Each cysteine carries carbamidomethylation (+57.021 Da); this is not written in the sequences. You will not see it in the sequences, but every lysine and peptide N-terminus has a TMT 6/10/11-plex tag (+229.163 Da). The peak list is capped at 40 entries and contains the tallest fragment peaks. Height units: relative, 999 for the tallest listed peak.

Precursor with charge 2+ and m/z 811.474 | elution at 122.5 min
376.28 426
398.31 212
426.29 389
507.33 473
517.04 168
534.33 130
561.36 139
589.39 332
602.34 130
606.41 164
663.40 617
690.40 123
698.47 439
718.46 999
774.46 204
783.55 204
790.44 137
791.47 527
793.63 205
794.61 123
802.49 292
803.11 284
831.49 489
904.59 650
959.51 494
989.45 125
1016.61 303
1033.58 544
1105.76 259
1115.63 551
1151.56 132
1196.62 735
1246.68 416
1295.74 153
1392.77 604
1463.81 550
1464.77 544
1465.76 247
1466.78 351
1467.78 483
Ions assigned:
376.28 y1
507.33 y2
606.41 y3
663.40 y4
791.47 y5
904.59 y6
1033.58 y7
1196.62 y8
1295.74 y9
426.29 b2
589.39 b3
718.46 b4
831.49 b5
959.51 b6
1016.61 b7
1115.63 b8
1246.68 b9
774.46 y5-NH3
398.31 a2
561.36 a3
690.40 a4
802.49 parent-H2O(2+)
What it could be:
1. PVYEIQGVMK: 99%
PTMs: only the fixed ones
Theoretical neutral mass: 1620.9315 Da
Share of listed intensity explained: 64%
Backbone bonds with an ion: 9 of 9
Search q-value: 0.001
From protein: Protein THEMIS (THEMIS, Q8N1K5)
Taxon: Homo sapiens
Neutral mass: 1620.933 Da

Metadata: Species: Homo sapiens. The peptides come from proteins digested with trypsin. Spectra from Orbitrap Fusion Lumos, fragmentation method CID. The fragment scans are low resolution (about ±0.5 m/z).